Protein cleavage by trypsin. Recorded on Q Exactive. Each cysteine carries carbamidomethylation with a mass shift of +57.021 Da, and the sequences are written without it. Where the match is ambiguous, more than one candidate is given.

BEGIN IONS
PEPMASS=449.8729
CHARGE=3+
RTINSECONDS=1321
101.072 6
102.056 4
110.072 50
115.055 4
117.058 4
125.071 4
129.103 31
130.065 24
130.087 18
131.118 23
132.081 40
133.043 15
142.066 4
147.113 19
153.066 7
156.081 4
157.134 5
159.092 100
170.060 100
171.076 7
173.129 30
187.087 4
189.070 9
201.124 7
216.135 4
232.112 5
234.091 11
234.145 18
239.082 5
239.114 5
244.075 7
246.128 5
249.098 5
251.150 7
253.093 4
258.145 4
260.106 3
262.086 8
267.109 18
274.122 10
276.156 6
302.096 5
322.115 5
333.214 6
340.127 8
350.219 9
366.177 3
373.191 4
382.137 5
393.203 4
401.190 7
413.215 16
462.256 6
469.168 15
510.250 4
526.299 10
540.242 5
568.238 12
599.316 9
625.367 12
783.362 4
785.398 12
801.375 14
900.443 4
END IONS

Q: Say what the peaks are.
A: 147.113 (y1), 234.145 (y2), 333.214 (y3), 462.256 (y4), 599.316 (y5), 801.375 (y7), 401.190 (y7^2), 900.443 (y8), 129.103 (y1-H2O), 130.087 (y1-NH3), 216.135 (y2-H2O), 783.362 (y7-H2O), 322.115 (internal-SN(deam)H-H2O), 340.127 (internal-SN(deam)H), 366.177 (internal-HEV), 382.137 (internal-N(deam)HE), 469.168 (internal-SN(deam)HE), 102.056 (imm E), 110.072 (imm H), 133.043 (imm C(cam)), 159.092 (imm W)

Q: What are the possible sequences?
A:
#1 WCTVSN(deam)HEVSK, 0.98

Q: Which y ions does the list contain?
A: y1, y2, y3, y4, y5, y7 and y8.

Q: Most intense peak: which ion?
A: The peak at m/z 159.092 is assigned to imm W, which represents the immonium ion of tryptophan.

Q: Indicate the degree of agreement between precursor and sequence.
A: From the calculated m/z, 449.8714, an error of +3.2 ppm follows.